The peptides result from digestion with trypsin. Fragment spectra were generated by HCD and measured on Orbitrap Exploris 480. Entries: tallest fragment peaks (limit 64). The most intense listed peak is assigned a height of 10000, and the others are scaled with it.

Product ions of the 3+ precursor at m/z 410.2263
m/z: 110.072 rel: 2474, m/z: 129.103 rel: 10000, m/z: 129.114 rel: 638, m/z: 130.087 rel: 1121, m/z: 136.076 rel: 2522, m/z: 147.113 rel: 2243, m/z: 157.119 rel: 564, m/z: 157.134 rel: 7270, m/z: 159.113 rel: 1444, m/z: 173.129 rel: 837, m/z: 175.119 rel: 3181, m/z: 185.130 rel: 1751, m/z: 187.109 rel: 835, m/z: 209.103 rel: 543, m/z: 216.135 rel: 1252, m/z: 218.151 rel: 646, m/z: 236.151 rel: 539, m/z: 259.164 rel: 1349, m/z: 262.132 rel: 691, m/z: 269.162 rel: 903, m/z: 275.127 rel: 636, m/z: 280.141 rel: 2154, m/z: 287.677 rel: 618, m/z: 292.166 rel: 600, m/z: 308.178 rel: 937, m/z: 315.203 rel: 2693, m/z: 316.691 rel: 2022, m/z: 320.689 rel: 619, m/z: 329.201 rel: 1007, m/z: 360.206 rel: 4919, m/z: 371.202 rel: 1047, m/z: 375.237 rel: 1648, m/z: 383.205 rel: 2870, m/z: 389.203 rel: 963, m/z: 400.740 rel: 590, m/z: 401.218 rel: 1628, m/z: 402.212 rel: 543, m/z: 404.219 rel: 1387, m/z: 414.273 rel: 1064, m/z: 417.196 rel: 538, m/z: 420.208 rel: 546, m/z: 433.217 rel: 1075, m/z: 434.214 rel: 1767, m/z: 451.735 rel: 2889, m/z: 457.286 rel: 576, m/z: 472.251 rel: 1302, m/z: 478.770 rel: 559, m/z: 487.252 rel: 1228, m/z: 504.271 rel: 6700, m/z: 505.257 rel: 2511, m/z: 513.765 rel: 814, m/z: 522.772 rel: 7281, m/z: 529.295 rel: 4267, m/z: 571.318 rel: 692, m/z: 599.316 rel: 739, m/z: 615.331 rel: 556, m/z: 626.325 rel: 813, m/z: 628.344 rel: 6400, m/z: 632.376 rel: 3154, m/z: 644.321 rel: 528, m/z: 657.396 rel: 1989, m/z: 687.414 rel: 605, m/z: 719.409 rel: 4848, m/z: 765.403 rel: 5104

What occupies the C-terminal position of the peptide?
R = arginine.

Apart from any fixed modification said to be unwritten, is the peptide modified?
No, there is none to report.

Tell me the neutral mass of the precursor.
(m/z − 1.00728) × 3 = 1227.657 Da.

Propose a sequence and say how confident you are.
* AIAAHHGVAPER - 99%

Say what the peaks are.
175.119 y1
401.218 y3
472.251 y4
571.318 y5
628.344 y6
765.403 y7
383.205 y7 2+
451.735 y8 2+
487.252 y9 2+
522.772 y10 2+
185.130 b2
513.765 y10-H2O 2+
157.134 a2
404.219 precursor-H2O 3+
280.141 internal AAH
110.072 immonium H
129.114 immonium R